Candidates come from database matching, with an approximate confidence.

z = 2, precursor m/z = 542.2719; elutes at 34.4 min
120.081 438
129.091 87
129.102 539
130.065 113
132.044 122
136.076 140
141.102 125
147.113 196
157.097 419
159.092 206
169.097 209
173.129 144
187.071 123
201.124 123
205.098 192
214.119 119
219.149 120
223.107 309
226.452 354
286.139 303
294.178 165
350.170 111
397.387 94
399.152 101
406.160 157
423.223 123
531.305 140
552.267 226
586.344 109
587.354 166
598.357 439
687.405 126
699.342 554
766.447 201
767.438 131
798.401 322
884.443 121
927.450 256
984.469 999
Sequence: VGEVFEEFK
Estimated confidence: high
Lower-ranked matches: none
Molecular formula: C51H74N10O16 | Theoretical neutral mass: 1082.5284 Da | Precursor error: +0.8 ppm | Residues the ladder does not order: none
Labelled peaks:
- y1, 147.113
- y2, 294.178
- y3, 423.223
- y4, 552.267
- y5, 699.342
- y5^2+, 350.170
- y6, 798.401
- y7, 927.450
- y8, 984.469
- b2, 157.097
- b3, 286.139
- a2, 129.102
- internal-GE, 187.071
- internal-FEE, 406.160
- immonium F, 120.081

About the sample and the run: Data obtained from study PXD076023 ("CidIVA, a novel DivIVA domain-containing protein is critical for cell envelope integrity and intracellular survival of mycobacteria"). Digest: trypsin. Which instrument and fragmentation? orbitrap and HCD.